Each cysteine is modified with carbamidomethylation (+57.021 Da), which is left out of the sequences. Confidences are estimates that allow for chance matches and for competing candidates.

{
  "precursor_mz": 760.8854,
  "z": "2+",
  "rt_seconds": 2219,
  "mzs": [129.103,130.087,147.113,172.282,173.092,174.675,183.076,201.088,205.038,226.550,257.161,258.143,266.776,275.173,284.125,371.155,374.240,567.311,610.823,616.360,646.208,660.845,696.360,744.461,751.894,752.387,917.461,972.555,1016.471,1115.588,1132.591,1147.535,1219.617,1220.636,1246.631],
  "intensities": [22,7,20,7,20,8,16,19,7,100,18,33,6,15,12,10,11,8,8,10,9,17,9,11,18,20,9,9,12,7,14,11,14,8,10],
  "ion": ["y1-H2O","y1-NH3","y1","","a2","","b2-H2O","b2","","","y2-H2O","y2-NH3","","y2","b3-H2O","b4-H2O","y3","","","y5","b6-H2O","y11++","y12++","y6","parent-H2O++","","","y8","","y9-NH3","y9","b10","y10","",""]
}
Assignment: EATSCDLKELVQK
Match probability: 0.99
Modified residues: only the fixed ones
Mass error: +0.7 ppm
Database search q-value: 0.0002

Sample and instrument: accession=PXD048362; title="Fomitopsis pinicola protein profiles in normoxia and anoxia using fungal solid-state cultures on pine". Organism: Fomitopsis pinicola. The enzyme used for digestion was trypsin. Instrument | Orbitrap Exploris 480.